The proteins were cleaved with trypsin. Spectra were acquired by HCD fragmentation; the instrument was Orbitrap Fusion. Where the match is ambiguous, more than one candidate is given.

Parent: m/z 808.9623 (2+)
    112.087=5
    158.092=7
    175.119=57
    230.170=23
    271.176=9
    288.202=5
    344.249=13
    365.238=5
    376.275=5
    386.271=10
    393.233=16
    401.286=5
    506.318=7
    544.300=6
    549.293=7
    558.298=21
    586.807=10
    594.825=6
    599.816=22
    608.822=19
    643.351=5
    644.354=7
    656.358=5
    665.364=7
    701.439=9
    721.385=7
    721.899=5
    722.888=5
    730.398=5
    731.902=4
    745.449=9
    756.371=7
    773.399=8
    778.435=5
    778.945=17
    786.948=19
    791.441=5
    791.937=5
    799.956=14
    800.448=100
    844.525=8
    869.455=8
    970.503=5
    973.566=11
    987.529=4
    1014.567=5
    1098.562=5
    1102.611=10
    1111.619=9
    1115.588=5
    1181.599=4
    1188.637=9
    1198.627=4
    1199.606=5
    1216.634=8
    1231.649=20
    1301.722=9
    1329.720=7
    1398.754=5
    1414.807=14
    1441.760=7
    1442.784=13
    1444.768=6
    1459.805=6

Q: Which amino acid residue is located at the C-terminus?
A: Residue: arginine (R).

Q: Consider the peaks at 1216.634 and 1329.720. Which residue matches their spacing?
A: They sit 113.086 apart, and that matches leucine or isoleucine (L/I) (residue mass 113.084).

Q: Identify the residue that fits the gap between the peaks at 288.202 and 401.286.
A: Difference 113.084, in line with leucine or isoleucine (L/I) (residue mass 113.084).

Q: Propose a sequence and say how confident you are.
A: (+229.16)-REEELTQTLLR - firm

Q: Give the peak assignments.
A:
175.119 → y1
288.202 → y2
401.286 → y3
844.525 → y7
973.566 → y8
1102.611 → y9
1231.649 → y10
386.271 → b1
644.354 → b3
773.399 → b4
987.529 → b6
1115.588 → b7
558.298 → b7++
1216.634 → b8
608.822 → b8++
1329.720 → b9
665.364 → b9++
721.899 → b10++
158.092 → y1-NH3
271.176 → y2-NH3
756.371 → b4-NH3
869.455 → b5-NH3
970.503 → b6-NH3
1098.562 → b7-NH3
549.293 → b7-H2O++
1198.627 → b8-H2O
1199.606 → b8-NH3
599.816 → b8-H2O++
656.358 → b9-H2O++
1188.637 → a8
1301.722 → a9
799.956 → precursor-H2O++
800.448 → precursor-NH3++
112.087 → imm. R-NH3
230.170 → whole tag

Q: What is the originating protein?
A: Myosin heavy chain, non-muscle (zip, Q99323), residues 1172 to 1182 (shared; other genes: 1).

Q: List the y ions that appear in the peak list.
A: y1, y2, y3, y7, y8, y9 and y10.